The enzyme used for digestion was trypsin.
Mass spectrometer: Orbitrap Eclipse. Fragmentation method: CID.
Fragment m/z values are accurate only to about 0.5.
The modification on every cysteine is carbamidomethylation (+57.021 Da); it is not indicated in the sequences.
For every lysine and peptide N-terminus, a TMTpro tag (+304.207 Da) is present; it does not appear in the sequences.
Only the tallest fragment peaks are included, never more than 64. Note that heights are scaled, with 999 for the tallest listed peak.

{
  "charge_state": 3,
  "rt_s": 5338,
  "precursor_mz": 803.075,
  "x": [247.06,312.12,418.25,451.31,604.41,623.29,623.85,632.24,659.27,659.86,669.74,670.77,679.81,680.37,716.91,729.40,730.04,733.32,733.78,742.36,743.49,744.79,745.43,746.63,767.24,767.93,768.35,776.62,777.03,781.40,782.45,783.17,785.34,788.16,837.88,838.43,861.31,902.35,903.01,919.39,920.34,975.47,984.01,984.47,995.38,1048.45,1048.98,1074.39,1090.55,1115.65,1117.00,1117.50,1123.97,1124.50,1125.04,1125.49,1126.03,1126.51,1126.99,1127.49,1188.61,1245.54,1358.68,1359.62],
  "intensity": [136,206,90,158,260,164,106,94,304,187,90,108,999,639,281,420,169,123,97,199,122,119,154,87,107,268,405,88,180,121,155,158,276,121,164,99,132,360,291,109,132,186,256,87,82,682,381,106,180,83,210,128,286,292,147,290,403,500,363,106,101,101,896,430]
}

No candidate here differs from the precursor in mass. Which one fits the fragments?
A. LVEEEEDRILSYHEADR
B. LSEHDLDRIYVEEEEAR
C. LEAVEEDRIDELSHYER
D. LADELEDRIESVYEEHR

Select D (LADELEDRIESVYEEHR).

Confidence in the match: 0.99
Annotated peaks: 312.12 y2, 418.25 b1, 604.41 b3, 623.85 b8^2, 659.27 y10^2, 680.37 b9^2, 716.91 y11^2, 733.32 y5 or b4, 744.79 b10^2, 781.40 y12^2, 837.88 y13^2 or b12^2, 902.35 y14^2, 919.39 y7, 975.47 b6, 984.01 b14^2, 995.38 y16^2, 1048.98 b15^2, 1090.55 b7, 1117.00 b16^2